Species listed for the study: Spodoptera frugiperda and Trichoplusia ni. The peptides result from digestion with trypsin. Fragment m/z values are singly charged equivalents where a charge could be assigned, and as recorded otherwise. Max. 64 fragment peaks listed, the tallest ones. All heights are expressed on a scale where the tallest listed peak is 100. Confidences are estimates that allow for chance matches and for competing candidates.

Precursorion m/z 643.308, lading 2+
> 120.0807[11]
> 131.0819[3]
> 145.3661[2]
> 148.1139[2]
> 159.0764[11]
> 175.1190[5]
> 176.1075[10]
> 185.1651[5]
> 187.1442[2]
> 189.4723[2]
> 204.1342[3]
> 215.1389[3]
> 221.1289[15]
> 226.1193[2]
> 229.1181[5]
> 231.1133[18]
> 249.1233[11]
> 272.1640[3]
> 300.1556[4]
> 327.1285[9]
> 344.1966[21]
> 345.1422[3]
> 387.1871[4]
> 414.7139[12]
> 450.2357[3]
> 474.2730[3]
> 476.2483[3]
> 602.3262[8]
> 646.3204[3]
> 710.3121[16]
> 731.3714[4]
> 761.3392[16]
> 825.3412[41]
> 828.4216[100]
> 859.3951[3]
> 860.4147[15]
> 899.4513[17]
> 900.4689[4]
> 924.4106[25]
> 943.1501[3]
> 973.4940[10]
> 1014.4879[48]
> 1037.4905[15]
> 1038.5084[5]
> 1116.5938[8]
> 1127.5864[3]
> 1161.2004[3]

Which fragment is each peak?
204.1342 [y2 +GK], 476.2483 [y5 +SGQ], 710.3121 [y7 +SM[Oxidation]], 825.3412 [y8 +D], 924.4106 [y9 +V], 1037.4905 [y10 +L], 249.1233 [b2 +FT], 761.3392 [y8-64], 860.4147 [y9-64], 973.4940 [y10-64], 231.1133 [b2-18], 344.1966 [b3-18], 221.1289 [a2], 120.0807 [imm(F)]

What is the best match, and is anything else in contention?
- FTLVDSM[Oxidation]SGQGK (prob. 99%)

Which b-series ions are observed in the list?
b2.

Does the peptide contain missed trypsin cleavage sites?
No missed sites.

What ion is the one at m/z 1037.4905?
What appears at m/z 1037.4905 is y10, namely the last 10 residues (LVDSMSGQGK), charge 1+.

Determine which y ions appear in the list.
y2, y5, y7, y8, y9 and y10.